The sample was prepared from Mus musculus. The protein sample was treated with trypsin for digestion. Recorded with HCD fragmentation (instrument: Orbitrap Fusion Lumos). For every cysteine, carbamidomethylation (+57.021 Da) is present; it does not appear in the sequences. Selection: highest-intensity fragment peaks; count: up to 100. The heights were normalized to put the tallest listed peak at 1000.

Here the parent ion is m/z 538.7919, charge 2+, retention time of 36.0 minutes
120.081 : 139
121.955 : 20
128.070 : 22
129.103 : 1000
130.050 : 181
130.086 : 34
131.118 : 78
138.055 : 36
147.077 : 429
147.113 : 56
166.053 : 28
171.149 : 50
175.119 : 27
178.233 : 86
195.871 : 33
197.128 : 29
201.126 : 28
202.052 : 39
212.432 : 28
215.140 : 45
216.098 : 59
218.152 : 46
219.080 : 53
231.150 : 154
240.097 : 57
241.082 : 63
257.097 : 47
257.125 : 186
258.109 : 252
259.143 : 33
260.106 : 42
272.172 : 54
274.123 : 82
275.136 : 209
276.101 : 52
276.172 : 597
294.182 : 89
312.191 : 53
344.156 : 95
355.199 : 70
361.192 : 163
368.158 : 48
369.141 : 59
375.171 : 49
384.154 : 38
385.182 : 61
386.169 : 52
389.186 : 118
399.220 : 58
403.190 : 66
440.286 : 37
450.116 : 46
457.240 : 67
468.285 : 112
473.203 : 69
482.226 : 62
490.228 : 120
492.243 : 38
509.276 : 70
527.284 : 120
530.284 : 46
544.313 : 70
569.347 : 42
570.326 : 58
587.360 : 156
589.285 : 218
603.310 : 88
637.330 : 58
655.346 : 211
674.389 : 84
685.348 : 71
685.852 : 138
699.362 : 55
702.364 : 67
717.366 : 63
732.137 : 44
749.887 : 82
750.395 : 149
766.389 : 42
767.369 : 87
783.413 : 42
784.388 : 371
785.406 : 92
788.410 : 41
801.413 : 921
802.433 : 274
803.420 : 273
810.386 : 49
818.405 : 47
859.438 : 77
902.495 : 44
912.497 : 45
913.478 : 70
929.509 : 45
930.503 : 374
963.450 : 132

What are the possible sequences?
{"FKPTLSQQQ": "99%"}

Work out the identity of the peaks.
y7 = 801.413, b2 = 276.172, y1 = 147.077, b8 = 930.503, y7-NH3 = 784.388, y2-NH3 = 258.109, int PTLSQQ = 655.346, y2 = 275.136, y2-H2O = 257.125, y1-NH3 = 130.050, b5 = 587.360, imm F = 120.081, int PTLSQ = 527.284, y4 = 490.228, int SQQ = 344.156, b5++ = 294.182, y5 = 603.310, b6 = 674.389, b8-NH3 = 913.478, y4-NH3 = 473.203, int LSQQ = 457.240, y3 = 403.190, y3-H2O = 385.182, int SQ = 216.098, b5-NH3 = 570.326, int PTL = 312.191, y3-NH3 = 386.169, parent-NH3++ = 530.284, y8 = 929.509, int TL = 215.140, b8-H2O = 912.497, b5-H2O = 569.347, int KPTL = 440.286, b2-NH3 = 259.143, int TL-H2O = 197.128, int LS = 201.126

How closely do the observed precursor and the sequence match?
Computed m/z 538.7904, giving +2.8 ppm error.

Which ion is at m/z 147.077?
That peak, m/z 147.077, is y1: the last residue (Q), charge 1+.